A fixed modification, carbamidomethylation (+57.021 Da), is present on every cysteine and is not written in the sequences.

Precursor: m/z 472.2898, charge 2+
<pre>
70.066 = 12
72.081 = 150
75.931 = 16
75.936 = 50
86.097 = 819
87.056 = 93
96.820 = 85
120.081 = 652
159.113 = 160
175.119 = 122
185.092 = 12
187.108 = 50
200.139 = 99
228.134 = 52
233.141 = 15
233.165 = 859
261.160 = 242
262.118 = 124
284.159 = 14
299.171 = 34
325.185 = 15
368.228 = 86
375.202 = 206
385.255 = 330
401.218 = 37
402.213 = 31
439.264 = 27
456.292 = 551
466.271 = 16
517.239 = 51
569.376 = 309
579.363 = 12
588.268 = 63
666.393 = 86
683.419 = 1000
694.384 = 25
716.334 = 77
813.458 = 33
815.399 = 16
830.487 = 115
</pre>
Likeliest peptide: LFNLAPLR, 99%
Mods: none | Calculated monoisotopic mass: 942.5651 Da | Bonds covered: 6 of 7 | Neutral mass: 942.565 Da
Peak labels: 70.07 = imm P | 86.10 = imm L/I | 87.06 = imm N | 120.08 = imm F | 175.12 = y1 | 200.14 = internal NL-CO | 228.13 = internal NL | 233.17 = a2 | 261.16 = b2 | 262.12 = internal FN | 299.17 = internal NLA | 368.23 = y3-NH3 | 375.20 = b3 | 385.26 = y3 | 439.26 = y4-NH3 | 456.29 = y4 | 569.38 = y5 | 666.39 = y6-NH3 | 683.42 = y6 | 813.46 = y7-NH3 | 830.49 = y7

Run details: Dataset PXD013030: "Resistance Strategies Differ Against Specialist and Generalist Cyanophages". The sample: organism: Synechococcus; treatment: uninfected. The enzyme used for digestion was trypsin. The mass spectrometer used was Q Exactive, with HCD as the fragmentation method.